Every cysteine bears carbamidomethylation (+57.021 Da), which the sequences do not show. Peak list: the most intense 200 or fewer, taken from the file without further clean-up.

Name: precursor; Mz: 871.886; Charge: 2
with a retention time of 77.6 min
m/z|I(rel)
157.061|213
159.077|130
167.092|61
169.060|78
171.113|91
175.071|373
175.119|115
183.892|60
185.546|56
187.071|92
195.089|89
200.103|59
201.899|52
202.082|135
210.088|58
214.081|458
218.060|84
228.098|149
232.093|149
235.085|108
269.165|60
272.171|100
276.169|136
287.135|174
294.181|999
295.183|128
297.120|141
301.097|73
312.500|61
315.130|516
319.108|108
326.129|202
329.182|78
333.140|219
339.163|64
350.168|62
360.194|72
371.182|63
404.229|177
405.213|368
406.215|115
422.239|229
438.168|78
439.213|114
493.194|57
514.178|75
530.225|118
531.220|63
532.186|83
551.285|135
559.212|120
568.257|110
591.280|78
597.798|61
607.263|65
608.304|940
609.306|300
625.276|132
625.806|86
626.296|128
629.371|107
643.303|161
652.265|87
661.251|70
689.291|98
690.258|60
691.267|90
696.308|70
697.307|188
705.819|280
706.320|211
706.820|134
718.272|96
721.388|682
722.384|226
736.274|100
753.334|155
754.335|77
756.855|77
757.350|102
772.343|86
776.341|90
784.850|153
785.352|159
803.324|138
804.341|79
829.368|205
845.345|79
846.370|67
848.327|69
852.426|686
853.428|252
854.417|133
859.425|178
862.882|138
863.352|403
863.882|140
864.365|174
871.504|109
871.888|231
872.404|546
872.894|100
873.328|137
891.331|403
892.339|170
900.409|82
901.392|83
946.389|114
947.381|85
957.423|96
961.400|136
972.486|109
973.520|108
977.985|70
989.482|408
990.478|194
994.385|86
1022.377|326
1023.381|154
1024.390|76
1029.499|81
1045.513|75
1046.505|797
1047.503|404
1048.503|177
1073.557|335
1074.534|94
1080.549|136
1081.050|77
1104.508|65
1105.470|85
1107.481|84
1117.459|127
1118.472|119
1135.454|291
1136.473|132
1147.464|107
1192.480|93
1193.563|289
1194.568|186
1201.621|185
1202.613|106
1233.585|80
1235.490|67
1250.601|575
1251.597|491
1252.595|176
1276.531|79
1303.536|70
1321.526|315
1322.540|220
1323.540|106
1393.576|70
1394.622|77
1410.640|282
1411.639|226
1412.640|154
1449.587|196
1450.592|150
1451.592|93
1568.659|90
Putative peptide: SSGTCGFGHMLGEQFK (confident, 99%)
Mods: only the fixed ones; Share of listed intensity explained: 65%; Backbone bonds with an ion: 13 of 15; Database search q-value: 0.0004; Protein match: Extra-cytoplasmic Solute Receptor protein (bug, Q1LR19); Protein positions: 159-174; Organism: Cupriavidus metallidurans; Precursor neutral mass: 1741.757 Da; Residues whose order the peaks leave open: F15-K16
Interpreted peaks: 294.181 y(2), 608.304 y(5), 1046.505 y(9), 852.426 y(7), 721.388 y(6), 1250.601 y(11), 315.130 b(4)-H2O, 1251.597 y(11) isotope, 214.081 b(3)-H2O, 989.482 y(8), 1047.503 y(9) isotope, 891.331 b(9), 175.071 b(2), 405.213 y(3)-NH3, 1022.377 b(10), 1321.526 b(13), 609.306 y(5) isotope, 1135.454 b(11), 1193.563 y(10), 1410.640 y(12), 705.819 y(12)++, 853.428 y(7) isotope, 871.888 prec++, 422.239 y(3), 1411.639 y(12) isotope, 1322.540 b(13) isotope, 333.140 b(4), 157.061 b(2)-H2O, 706.320 y(12)++ isotope, 326.129 internal GHM, 1449.587 b(14), 990.478 y(8) isotope, 697.307 y(12)-NH3++, 1194.568 y(10) isotope, 404.229 y(3)-H2O, 1048.503 y(9) 2nd isotope, 1252.595 y(11) 2nd isotope, 892.339 b(9) isotope, 785.352 y(14)++ isotope, 1023.381 b(10) isotope, 1412.640 y(12) 2nd isotope, 784.850 y(14)++, 1450.592 b(14) isotope, 232.093 b(3), 862.882 prec-H2O++, 276.169 y(2)-H2O, 551.285 y(4), 706.820 y(12)++ 2nd isotope, 159.077 internal GT, 295.183 y(2) isotope, 1117.459 b(11)-H2O, 1118.472 b(11)-H2O isotope, 406.215 y(3)-NH3 isotope, 439.213 internal GHML, 319.108 internal GTC, 1323.540 b(13) 2nd isotope, 736.274 b(8)-H2O, 1451.592 b(14) 2nd isotope, 1192.480 b(12), 187.071 internal GE, 171.113 internal LG, 776.341 y(14)-NH3++, 195.089 internal GH, 652.265 b(13)-H2O++, 625.806 y(11)++, 994.385 a(10), 218.060 internal CG, 532.186 b(6)-H2O, 1233.585 y(11)-NH3, 169.060 internal GE-H2O, 591.280 y(5)-NH3, 1024.390 b(10) 2nd isotope, 301.097 internal GTC-H2O, 1303.536 b(13)-H2O, 167.092 internal GH-CO

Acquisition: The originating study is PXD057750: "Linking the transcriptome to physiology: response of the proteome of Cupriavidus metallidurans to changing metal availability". This one is from Cupriavidus metallidurans CH34. For digestion, trypsin was used. The spectra come from Orbitrap Exploris 480, and fragmentation was by HCD.